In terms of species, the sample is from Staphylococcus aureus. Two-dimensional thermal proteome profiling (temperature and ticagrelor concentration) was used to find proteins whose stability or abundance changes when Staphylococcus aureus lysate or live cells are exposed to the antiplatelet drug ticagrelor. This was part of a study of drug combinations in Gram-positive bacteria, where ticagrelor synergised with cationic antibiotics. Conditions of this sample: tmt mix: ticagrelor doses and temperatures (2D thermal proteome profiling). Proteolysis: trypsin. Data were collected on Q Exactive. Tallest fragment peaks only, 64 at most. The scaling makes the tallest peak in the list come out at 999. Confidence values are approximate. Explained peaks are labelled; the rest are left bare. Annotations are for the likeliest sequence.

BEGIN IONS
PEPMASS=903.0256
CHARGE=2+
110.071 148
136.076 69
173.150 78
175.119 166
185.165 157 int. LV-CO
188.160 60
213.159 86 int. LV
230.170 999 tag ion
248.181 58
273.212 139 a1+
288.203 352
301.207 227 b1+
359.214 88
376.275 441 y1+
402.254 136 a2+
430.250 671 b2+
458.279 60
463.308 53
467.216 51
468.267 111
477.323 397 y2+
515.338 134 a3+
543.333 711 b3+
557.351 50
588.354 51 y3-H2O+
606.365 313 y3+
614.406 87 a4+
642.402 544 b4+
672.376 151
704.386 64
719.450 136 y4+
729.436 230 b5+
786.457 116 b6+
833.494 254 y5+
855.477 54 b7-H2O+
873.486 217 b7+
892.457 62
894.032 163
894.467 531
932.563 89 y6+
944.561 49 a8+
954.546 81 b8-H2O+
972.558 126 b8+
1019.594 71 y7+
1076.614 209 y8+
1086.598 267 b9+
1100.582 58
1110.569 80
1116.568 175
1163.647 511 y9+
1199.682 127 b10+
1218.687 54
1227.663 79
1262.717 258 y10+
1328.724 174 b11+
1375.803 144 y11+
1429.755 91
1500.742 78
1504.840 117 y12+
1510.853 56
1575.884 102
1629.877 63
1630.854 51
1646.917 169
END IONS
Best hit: [+229.1629]-AELVSGSVNIETK[+229.1629] (confidence 99%)
Formula: C73[13C]8H139N17[15N]2O26
Error: +1.0 ppm
Bonds covered: 12 of 12
From protein: Oxygen sensor histidine kinase NreB (nreB, Q931F6)
Protein's organism: Staphylococcus aureus
Observed mass: 1804.037 Da